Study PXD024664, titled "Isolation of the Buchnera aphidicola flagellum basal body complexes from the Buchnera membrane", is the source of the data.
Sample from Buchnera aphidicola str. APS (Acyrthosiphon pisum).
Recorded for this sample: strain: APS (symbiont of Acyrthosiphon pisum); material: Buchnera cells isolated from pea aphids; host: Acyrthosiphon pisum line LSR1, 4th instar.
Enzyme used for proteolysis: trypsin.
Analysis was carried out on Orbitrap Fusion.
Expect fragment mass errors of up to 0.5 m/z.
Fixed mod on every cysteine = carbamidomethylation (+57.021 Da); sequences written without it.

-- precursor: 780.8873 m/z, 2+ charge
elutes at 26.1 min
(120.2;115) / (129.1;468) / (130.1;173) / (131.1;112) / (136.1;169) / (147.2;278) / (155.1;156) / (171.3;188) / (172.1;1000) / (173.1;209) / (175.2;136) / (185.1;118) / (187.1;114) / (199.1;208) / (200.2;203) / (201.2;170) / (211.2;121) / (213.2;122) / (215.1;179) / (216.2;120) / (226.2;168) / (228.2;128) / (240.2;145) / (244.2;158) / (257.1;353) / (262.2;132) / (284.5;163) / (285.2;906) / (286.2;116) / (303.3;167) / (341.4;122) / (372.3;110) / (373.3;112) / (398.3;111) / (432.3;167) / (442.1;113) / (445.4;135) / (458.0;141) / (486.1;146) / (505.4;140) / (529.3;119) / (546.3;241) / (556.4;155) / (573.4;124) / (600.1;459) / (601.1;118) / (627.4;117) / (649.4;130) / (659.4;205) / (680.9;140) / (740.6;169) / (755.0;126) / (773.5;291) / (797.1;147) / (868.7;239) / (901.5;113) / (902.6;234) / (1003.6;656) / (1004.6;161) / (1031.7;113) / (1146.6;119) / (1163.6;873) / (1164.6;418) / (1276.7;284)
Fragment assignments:
147.2	y1
303.3	y3
432.3	y4
546.3	y5
773.5	y7
902.6	y8
1003.6	y9
1163.6	y10
1276.7	y11
172.1	b2
285.2	b3
398.3	b4
129.1	y1-H2O
228.2	y2-H2O
155.1	b2-NH3
257.1	a3
659.4	b6 or y6
1004.6	y9 isotope
1164.6	y10 isotope
Best match: GNIICTENINEGVK
Conf.: 0.99
PTMs: only the fixed ones
Formula: C64H109N19O24S
Calculated mass: 1559.7614 Da
Explained intensity: 51%
Cleavages seen: 10 of 13
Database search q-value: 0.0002
Measured neutral mass: 1559.760 Da